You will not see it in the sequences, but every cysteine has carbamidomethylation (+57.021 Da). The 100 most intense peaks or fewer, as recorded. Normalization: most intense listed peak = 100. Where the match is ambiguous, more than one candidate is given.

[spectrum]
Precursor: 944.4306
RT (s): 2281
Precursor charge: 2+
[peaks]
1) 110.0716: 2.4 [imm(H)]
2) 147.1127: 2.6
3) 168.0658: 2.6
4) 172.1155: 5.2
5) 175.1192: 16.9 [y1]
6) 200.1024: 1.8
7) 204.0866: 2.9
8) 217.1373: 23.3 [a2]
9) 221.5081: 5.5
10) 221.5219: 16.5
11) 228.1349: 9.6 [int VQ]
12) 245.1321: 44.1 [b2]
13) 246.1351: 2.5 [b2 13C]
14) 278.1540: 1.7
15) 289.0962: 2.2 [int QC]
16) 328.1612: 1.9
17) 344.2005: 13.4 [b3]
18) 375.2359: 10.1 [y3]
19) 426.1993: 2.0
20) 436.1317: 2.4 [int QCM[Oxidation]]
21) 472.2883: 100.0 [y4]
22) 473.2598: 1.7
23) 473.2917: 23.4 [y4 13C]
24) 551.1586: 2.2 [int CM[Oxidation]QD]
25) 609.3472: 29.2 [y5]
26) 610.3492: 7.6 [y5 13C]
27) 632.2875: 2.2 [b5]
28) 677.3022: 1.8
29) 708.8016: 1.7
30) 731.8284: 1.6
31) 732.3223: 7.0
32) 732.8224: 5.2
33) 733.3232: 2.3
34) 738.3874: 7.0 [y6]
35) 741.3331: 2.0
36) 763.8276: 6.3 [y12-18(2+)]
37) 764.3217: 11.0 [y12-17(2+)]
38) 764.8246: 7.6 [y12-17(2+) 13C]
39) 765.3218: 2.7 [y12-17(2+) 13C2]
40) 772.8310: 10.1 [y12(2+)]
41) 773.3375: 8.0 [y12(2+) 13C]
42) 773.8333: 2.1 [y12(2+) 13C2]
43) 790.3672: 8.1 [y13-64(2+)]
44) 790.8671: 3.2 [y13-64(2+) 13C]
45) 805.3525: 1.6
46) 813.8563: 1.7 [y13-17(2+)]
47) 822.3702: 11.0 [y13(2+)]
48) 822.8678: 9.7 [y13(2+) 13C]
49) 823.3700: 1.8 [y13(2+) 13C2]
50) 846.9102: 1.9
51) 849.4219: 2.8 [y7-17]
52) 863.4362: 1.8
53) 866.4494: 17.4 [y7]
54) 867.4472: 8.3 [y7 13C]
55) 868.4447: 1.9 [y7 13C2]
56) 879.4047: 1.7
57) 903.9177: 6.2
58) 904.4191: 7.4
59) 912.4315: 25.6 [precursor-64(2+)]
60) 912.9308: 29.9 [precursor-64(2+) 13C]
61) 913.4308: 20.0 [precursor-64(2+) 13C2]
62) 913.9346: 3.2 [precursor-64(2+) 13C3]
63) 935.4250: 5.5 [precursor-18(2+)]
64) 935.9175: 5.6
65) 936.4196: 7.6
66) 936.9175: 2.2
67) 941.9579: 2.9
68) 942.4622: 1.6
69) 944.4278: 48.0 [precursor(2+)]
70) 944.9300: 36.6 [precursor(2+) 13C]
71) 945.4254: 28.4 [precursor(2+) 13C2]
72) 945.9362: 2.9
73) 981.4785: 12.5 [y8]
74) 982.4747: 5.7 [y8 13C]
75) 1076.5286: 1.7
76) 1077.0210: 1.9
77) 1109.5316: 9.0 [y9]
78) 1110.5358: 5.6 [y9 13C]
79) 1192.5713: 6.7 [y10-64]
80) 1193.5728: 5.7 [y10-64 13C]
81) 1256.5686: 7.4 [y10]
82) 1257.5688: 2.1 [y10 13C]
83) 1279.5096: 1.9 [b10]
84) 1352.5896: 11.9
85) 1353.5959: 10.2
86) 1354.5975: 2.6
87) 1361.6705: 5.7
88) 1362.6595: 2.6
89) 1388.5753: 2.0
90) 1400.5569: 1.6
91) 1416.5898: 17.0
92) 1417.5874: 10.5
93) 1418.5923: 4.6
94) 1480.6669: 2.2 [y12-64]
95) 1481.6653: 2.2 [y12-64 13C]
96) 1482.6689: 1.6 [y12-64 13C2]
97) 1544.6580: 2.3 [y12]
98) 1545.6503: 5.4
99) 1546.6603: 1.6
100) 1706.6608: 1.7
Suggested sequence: MLVQCM[Oxidation]QDQEHPSIR 0.99
Formula: C76H126N24O26S3
Calculated mass: 1886.8437 Da
Mass error: +1.5 ppm
Matched intensity: 78%
Bond coverage: 11 of 14
Neutral mass: 1886.847 Da

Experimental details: The sample is from Homo sapiens. Recorded for this sample: material: bladder tissue; method: LC-MS/MS, Q Exactive HF. Cleavage enzyme: trypsin. The spectra were recorded with HCD fragmentation.